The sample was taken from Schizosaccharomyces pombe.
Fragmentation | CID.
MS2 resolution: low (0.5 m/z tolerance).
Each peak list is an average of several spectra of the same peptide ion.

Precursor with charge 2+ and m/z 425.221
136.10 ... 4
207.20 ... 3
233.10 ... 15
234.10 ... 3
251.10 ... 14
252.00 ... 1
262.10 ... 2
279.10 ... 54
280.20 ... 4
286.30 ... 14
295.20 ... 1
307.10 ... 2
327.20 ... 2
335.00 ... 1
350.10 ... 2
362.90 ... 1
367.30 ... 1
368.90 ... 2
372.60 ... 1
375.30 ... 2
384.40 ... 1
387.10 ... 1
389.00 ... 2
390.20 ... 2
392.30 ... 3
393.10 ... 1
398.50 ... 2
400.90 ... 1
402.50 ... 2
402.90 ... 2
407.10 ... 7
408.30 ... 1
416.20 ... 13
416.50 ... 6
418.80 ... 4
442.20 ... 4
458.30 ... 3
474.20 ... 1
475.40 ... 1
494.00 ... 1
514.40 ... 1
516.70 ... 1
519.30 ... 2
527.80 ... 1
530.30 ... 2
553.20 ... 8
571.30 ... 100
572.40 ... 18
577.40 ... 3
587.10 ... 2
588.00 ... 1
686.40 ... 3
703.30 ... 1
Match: YDPVLDK (0.99)
Modifications: none
Bond coverage: 3 of 6
Taxon: Schizosaccharomyces pombe
Order not fixed by the main ion series: P3-V4, L5-K7
Ions assigned:
136.10 ... 4 unassigned
207.20 ... 3 unassigned
233.10 ... 15 unassigned
234.10 ... 3 unassigned
251.10 ... 14 a2
252.00 ... 1 unassigned
262.10 ... 2 unassigned
279.10 ... 54 b2
280.20 ... 4 unassigned
286.30 ... 14 y5^2+
295.20 ... 1 unassigned
307.10 ... 2 unassigned
327.20 ... 2 unassigned
335.00 ... 1 unassigned
350.10 ... 2 unassigned
362.90 ... 1 unassigned
367.30 ... 1 unassigned
368.90 ... 2 unassigned
372.60 ... 1 unassigned
375.30 ... 2 y3
384.40 ... 1 unassigned
387.10 ... 1 unassigned
389.00 ... 2 unassigned
390.20 ... 2 unassigned
392.30 ... 3 unassigned
393.10 ... 1 unassigned
398.50 ... 2 unassigned
400.90 ... 1 unassigned
402.50 ... 2 unassigned
402.90 ... 2 unassigned
407.10 ... 7 unassigned
408.30 ... 1 unassigned
416.20 ... 13 precursor-H2O^2+
416.50 ... 6 unassigned
418.80 ... 4 unassigned
442.20 ... 4 unassigned
458.30 ... 3 unassigned
474.20 ... 1 unassigned
475.40 ... 1 unassigned
494.00 ... 1 unassigned
514.40 ... 1 unassigned
516.70 ... 1 unassigned
519.30 ... 2 unassigned
527.80 ... 1 unassigned
530.30 ... 2 unassigned
553.20 ... 8 y5-H2O
571.30 ... 100 y5
572.40 ... 18 y5 isotope
577.40 ... 3 unassigned
587.10 ... 2 unassigned
588.00 ... 1 unassigned
686.40 ... 3 y6
703.30 ... 1 unassigned